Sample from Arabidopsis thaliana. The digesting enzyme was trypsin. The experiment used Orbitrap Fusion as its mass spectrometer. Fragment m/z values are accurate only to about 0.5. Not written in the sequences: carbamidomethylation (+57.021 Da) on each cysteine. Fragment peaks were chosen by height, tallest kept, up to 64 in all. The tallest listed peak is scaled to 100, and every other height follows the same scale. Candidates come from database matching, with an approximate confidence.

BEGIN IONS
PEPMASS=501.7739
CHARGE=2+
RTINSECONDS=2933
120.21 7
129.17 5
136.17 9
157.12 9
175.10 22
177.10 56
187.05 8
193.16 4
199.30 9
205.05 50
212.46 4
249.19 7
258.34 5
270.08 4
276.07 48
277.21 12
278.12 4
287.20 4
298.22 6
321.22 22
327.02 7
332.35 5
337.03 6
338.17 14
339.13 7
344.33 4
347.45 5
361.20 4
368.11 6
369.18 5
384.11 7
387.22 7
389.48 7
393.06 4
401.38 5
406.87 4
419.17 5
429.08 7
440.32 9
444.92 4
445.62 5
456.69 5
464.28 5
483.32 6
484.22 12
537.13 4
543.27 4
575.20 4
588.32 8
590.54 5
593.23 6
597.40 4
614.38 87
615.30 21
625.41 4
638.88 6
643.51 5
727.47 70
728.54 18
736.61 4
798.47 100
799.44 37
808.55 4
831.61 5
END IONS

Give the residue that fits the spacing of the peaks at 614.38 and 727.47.
For a gap of 113.09, the match is leucine or isoleucine (L/I), with residue mass 113.08.

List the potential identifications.
1. GFALIYYR, 99%

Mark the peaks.
y1 175.10 | y2 338.17 | y4 614.38 | y5 727.47 | y6 798.47 | b2 205.05 | b3 276.07 | y1-18 157.12 | y2-17 321.22 | y3-18 483.32 | b2-18 187.05 | a2 177.10 | a4 361.20 | y3-17 or b5-18 484.22 | imm F 120.21 | imm Y 136.17 | y4+i 615.30 | y5+i 728.54 | y6+i 799.44

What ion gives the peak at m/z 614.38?
Ion: y4. m/z: 614.38. Corresponds to the last 4 residues (IYYR), charge 1+.

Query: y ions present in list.
y1, y2, y4, y5 and y6.